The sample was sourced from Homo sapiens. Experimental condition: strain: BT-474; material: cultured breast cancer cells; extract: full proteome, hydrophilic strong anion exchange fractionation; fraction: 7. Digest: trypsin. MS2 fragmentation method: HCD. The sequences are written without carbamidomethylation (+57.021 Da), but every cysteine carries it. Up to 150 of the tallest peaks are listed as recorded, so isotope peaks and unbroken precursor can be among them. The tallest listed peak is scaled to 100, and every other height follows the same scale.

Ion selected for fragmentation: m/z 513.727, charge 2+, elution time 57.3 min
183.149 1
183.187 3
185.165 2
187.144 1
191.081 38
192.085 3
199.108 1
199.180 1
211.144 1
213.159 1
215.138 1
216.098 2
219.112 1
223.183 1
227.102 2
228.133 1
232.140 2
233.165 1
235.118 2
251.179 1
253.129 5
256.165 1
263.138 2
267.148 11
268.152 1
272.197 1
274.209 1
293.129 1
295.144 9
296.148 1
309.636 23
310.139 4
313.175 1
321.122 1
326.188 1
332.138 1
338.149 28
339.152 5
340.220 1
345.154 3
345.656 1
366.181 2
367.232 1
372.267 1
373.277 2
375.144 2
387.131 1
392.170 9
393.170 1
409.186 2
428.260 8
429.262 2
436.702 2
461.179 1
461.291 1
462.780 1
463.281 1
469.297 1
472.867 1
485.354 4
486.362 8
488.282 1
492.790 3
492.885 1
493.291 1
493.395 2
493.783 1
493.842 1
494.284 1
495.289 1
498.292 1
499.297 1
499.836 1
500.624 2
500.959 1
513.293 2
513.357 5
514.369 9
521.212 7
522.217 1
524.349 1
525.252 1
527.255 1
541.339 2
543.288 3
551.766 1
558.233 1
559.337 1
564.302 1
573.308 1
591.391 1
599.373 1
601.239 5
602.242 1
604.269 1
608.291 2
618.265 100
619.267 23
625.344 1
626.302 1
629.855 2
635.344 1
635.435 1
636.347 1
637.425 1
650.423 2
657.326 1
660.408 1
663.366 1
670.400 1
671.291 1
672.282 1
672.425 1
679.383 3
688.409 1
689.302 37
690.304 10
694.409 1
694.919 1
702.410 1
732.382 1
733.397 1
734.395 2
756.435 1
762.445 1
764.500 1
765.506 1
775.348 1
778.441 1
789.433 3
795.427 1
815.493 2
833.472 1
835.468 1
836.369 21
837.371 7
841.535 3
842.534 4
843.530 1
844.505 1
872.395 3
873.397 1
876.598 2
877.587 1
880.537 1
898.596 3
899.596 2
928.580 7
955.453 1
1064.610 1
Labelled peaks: y2 = 232.140, y3 = 392.170, y4 = 521.212, y5 = 618.265, y5^2+ = 309.636, y6 = 689.302, y6^2+ = 345.154, y7 = 836.369, b1 = 191.081, b2 = 338.149, b3 = 409.186, y3-17 = 375.144, y5-17 = 601.239, y6-18 = 671.291, y6-17 = 672.282, int. PE-28 = 199.108, int. FA = 219.112, int. PE = 227.102, int. PEC = 387.131, b1 iso1 = 192.085, y5^2+ iso1 = 310.139, b2 iso1 = 339.152, y6^2+ iso1 = 345.656, y3 iso1 = 393.170, y4 iso1 = 522.217, y5-17 iso1 = 602.242, y5 iso1 = 619.267, y6 iso1 = 690.304, y7 iso1 = 837.371
Top hit: (carb)-FFAPECGR, probability 99%
Mods: carbamylation on the N-terminus
Source protein: PDZ and LIM domain protein 5 (PDLIM5, Q96HC4)
Organism: Homo sapiens
Neutral mass: 1025.439 Da